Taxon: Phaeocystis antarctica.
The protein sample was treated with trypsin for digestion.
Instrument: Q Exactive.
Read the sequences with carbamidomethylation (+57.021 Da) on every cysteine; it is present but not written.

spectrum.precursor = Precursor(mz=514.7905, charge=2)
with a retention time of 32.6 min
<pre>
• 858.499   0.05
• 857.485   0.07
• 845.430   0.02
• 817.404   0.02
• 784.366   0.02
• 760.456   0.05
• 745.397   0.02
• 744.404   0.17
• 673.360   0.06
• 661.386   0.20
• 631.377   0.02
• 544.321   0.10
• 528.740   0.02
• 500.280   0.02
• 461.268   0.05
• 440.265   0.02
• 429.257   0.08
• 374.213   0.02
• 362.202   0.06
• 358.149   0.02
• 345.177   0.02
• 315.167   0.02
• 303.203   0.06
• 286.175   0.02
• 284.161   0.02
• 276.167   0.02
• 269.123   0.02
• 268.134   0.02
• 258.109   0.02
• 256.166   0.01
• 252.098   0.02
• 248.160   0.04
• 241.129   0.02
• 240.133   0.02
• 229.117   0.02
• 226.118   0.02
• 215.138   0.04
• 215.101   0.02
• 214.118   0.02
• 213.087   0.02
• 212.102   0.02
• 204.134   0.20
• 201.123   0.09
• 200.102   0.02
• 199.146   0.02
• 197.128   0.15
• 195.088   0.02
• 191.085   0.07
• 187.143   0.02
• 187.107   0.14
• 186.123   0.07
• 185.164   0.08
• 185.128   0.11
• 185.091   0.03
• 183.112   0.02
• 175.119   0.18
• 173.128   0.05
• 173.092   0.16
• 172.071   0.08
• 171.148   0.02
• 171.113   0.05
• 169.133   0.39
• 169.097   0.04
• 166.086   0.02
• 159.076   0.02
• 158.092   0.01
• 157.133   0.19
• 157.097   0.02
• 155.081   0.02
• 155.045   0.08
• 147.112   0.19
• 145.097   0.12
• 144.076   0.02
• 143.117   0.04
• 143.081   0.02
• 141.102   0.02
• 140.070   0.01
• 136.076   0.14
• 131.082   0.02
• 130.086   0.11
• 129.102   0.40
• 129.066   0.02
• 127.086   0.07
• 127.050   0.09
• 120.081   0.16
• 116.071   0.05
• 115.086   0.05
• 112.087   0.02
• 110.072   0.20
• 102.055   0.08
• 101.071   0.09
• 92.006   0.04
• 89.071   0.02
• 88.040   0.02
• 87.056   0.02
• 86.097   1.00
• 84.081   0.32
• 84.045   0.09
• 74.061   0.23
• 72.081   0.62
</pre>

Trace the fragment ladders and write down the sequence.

Precursor (2+) at m/z 514.7905: neutral mass 1027.566 Da.

Series: y; read from: C-terminus; start: water plus a proton (19.018):
y1 147.112: +128.094 = K
y2 248.160: +101.048 = T
y3 362.202: +114.042 = N
y4 461.268: +99.066 = V
y6 661.386: +200.118 = a gap that fits L/I + S, or T + V (order open)
y7 760.456: +99.070 = V
Remaining mass between the last y ion and MH+: 268.12 = a gap that fits H + M (order open)

From a start of one proton (1.007), the b ions read from the N-terminal end:
b2 172.071: +171.064 = a gap that fits G + N (order open)
b3 269.123: +97.052 = P

Together the steps give [gap 171.064]PV[gap 200.118]VNTK, with each open stretch written as its mass.

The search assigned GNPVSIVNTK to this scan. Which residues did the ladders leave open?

GN accounts for the 171.064 gap (calc. 171.064).
SI accounts for the 200.118 gap (calc. 200.116).
Total: 1027.566 Da calculated, 1027.566 Da from the precursor.

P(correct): 99%
Annotated peaks:
Imm-V: 72.08
Imm-T: 74.06
Imm-K-17: 84.08
Imm-L/I: 86.10
Imm-N: 87.06
y1-18: 129.10
y1-17: 130.09
a2: 144.08
y1: 147.11
b2-17: 155.05
b2: 172.07
a3: 241.13
y2: 248.16
b3-17: 252.10
b3: 269.12
int PVS: 284.16
int VNT: 315.17
y3-17: 345.18
y3: 362.20
y8(2+): 429.26
y4: 461.27
y6: 661.39
y7: 760.46